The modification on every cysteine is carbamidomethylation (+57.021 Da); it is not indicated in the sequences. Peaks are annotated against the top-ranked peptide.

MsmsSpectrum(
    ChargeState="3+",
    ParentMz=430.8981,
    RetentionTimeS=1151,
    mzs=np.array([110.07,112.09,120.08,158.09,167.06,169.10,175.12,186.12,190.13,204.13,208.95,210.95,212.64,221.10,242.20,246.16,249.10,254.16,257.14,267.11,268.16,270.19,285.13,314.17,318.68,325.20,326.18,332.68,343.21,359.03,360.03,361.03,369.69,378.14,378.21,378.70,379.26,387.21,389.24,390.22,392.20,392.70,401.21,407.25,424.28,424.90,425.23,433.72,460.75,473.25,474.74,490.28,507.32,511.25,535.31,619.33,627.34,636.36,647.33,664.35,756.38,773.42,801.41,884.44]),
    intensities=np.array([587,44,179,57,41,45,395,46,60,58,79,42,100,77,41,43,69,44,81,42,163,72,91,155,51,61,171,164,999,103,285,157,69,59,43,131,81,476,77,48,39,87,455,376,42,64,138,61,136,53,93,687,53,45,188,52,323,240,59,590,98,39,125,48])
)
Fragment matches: y1 (175.12), y2 (246.16), y3 (343.21), y4 (490.28), y5 (627.34), y5++ (314.17), y6 (756.38), y7 (884.44), y8++ (511.25), b2 (270.19), b3 (407.25), b3++ (204.13), b4 (535.31), b4++ (268.16), b5 (664.35), b5++ (332.68), b6 (801.41), b6++ (401.21), b7++ (474.74), y1-NH3 (158.09), y3-H2O (325.20), y3-NH3 (326.18), y4-NH3 (473.25), y6-H2O++ (369.69), y7-H2O++ (433.72), b3-H2O (389.24), b3-NH3 (390.22), b5-NH3 (647.33), b6-H2O++ (392.20), b6-NH3++ (392.70), a2 (242.20), a3 (379.26), a4 (507.32), a5 (636.36), a6 (773.42), precursor-H2O+++ (424.90), precursor-NH3+++ (425.23), internal-PA (169.10), internal-EH-H2O (249.10), internal-HF-CO (257.14), internal-EH (267.11), internal-HF (285.13), Imm-H (110.07), Imm-R-NH3 (112.09), Imm-F (120.08)
Best match: RLHQEHFPAR
Confidence: very strong, 99%
Molecular formula: C57H87N21O14; Calculated mass: 1289.6741 Da; Precursor error: -1.3 ppm; Matched intensity: 79%; Protein: C5a anaphylatoxin chemotactic receptor 2 (C5AR2, Q9P296); Location: 174-183; Observed mass: 1289.672 Da; Order not fixed by the main ion series: R1-L2

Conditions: Sample source (organism): Homo sapiens. enzyme=trypsin. Fragmentation: HCD.